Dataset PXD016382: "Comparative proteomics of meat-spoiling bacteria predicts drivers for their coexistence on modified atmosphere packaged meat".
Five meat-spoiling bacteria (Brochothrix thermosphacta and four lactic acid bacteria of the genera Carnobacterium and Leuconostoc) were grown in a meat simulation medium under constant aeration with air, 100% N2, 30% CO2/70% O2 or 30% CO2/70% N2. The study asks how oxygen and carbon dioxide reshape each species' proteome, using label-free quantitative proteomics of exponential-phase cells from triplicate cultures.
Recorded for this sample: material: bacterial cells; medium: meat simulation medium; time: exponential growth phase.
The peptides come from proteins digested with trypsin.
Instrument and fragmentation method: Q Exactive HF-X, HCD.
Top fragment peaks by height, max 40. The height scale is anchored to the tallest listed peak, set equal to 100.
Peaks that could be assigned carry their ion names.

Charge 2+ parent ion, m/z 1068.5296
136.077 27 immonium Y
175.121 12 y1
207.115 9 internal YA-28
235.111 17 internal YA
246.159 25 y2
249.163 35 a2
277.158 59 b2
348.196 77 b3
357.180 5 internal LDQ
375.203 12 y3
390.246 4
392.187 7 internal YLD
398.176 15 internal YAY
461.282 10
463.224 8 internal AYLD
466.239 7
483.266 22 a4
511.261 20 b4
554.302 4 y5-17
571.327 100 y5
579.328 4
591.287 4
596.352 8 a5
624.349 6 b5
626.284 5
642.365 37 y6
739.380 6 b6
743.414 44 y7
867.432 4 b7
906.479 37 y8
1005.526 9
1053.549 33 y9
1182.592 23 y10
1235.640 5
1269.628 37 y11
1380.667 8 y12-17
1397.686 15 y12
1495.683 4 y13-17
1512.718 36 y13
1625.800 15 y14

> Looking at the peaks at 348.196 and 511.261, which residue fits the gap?
With a residue mass of 163.063, tyrosine (Y) matches the gap of 163.065.

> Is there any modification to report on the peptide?
The answer is no.

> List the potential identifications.
LYAYLDQSEFYTAPVEAR, probability 0.99

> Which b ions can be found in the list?
b2, b3, b4, b5, b6 and b7.

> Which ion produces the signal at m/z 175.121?
The ion y1 gives the peak at m/z 175.121; it corresponds to the last residue (R), charge 1+.